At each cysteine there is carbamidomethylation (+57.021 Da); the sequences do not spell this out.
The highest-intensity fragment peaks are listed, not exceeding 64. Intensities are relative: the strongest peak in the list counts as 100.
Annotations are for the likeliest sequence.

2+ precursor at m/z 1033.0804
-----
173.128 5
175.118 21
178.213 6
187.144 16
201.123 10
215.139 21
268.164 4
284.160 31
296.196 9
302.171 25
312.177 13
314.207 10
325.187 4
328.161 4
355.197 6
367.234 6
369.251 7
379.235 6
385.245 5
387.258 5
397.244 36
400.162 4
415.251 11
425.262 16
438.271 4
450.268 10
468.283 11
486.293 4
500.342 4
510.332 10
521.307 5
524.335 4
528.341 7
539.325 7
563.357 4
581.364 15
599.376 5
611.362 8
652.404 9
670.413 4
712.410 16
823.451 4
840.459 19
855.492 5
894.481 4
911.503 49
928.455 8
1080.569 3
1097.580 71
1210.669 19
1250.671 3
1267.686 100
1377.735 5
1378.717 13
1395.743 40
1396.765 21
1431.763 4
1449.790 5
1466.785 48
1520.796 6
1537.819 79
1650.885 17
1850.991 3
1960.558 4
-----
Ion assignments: 175.118: y1, 312.177: y2, 425.262: y3, 524.335: y4, 611.362: y5, 712.410: y6, 840.459: y7, 911.503: y8, 1097.580: y9, 1210.669: y10, 1267.686: y11, 1395.743: y12, 1466.785: y13, 1537.819: y14, 215.139: b2, 302.171: b3, 415.251: b4, 528.341: b5, 599.376: b6, 670.413: b7, 855.492: b9, 823.451: y7-NH3, 894.481: y8-NH3, 1080.569: y9-NH3, 1250.671: y11-NH3, 1377.735: y12-H2O, 1378.717: y12-NH3, 1520.796: y14-NH3, 284.160: b3-H2O, 397.244: b4-H2O, 510.332: b5-H2O, 581.364: b6-H2O, 652.404: b7-H2O, 187.144: a2, 387.258: a4, 500.342: a5, 173.128: internal LS-CO, 201.123: internal LS, 296.196: internal LSL-H2O, 314.207: internal LSL, 328.161: internal AAQG, 369.251: internal LLAA, 385.245: internal SLLA
Candidates: {"TLSLLAAQGLWAQTSVLHR": 0.99}
Mods: none; Molecular formula: C93H153N27O26; Backbone bonds with an ion: 17 of 18; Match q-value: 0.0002; Neutral mass: 2064.146 Da

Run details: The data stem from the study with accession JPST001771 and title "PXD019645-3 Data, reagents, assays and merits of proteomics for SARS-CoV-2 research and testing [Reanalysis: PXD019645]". Sample conditions: material: cells. The digesting enzyme was trypsin. Analysis was carried out on Orbitrap Fusion Lumos.